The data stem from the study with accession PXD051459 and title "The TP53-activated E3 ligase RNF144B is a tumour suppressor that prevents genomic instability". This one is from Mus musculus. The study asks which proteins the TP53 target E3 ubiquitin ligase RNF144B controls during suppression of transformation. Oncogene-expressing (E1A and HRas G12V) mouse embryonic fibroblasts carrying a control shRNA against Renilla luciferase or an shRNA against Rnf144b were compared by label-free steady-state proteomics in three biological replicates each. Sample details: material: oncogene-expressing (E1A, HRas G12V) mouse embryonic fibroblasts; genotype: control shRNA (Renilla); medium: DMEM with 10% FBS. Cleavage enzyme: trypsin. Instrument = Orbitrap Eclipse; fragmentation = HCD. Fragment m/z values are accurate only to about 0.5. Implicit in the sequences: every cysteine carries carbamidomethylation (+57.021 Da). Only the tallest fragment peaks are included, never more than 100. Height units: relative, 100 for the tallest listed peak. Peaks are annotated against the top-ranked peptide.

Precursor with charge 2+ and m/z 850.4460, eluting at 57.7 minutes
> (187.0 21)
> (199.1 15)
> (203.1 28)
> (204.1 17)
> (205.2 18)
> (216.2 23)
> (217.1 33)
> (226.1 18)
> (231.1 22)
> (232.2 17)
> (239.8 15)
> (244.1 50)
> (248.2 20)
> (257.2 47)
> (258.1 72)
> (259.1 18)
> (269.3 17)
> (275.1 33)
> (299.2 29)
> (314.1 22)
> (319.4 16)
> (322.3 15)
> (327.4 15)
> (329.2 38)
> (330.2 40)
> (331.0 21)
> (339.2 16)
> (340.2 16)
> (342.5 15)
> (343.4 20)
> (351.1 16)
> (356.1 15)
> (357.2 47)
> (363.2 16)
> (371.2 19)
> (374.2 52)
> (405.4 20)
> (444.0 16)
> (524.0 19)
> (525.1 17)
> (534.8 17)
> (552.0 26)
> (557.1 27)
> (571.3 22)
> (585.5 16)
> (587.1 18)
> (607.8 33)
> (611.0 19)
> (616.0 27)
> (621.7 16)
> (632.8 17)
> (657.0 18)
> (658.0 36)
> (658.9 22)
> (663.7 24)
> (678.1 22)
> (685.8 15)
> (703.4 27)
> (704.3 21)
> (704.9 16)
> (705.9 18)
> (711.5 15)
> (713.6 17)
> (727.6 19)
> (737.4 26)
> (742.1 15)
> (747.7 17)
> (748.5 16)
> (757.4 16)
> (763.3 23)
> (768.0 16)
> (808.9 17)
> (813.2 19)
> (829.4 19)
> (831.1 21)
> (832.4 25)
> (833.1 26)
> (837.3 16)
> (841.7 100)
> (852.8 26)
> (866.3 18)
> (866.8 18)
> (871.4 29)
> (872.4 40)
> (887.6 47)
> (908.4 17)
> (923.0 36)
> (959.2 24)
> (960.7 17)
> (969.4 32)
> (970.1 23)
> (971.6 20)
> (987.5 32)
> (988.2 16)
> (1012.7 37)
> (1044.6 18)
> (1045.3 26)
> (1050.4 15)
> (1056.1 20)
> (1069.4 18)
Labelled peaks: 275.1 y2, 374.2 y3, 887.6 y7, 607.8 y10^2, 187.0 b2, 244.1 b3, 357.2 b4, 969.4 b9, 257.2 y2-H2O, 226.1 b3-H2O, 339.2 b4-H2O, 216.2 a3, 557.1 a6, 841.7 prec-H2O^2
Peptide call: GEGIEVLDRDIEVQK
Estimated probability: 0.95
Chemical formula: C72H122N20O27
Error: -0.8 ppm
Intensity explained: 23%
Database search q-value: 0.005
Protein match: Liprin-beta-1 (Ppfibp1, Q8C8U0)
Position in protein: 262-276
Species: Mus musculus
Neutral mass: 1698.877 Da
Residues the ladder does not order: G1-E2, V6-D8, D10-E12, Q14-K15